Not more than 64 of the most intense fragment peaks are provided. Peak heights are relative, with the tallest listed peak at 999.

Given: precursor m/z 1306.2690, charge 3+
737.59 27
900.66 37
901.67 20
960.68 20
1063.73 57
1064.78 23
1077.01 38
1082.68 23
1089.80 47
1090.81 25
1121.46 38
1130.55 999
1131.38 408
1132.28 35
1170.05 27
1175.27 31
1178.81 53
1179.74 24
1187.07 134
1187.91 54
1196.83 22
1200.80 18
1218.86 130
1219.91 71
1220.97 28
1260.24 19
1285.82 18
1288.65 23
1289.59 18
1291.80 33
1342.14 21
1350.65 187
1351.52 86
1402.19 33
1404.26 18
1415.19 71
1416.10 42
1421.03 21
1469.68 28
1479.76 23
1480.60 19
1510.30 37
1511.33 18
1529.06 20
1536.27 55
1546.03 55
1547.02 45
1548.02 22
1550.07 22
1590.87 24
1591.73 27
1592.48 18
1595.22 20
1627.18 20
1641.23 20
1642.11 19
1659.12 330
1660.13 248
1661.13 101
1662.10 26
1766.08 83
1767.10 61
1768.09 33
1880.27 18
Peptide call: DKEVM[Oxidation]DILEEPTELPPWISEEELDYYAQEFSR - strong
Molecular formula: C175H258N38O62S
Precursor mass error: -1.9 ppm
Matched intensity: 33%
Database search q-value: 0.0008
Protein: soluble epoxide hydrolase (SELMODRAFT_181715, D8SQ23)
Position in protein: 195-226
Precursor neutral mass: 3915.785 Da
Assigned peaks: 737.59 -> y6 | 900.66 -> y7 | 901.67 -> y7 isotope | 1063.73 -> y8 | 1064.78 -> y8 isotope | 1077.01 -> b18++ | 1089.80 -> b9 | 1090.81 -> b9 isotope | 1178.81 -> y9 | 1179.74 -> y9 isotope | 1218.86 -> b10 | 1219.91 -> b10 isotope | 1291.80 -> y10 | 1421.03 -> y11 | 1546.03 -> b13 | 1547.02 -> b13 isotope | 1550.07 -> y12 | 1659.12 -> b14 | 1660.13 -> b14 isotope | 1766.08 -> y14 | 1767.10 -> y14 isotope

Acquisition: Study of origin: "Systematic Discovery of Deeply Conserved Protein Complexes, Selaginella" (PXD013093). Material from Selaginella moellendorffii was analysed. Sample details: run type: fraction series; material: green tissue; extract: native protein extract, size exclusion chromatography; fraction: SEC fraction 23. Proteins were cut into peptides with trypsin. The instrument used was Orbitrap Fusion Lumos. Expect fragment mass errors of up to 0.5 m/z.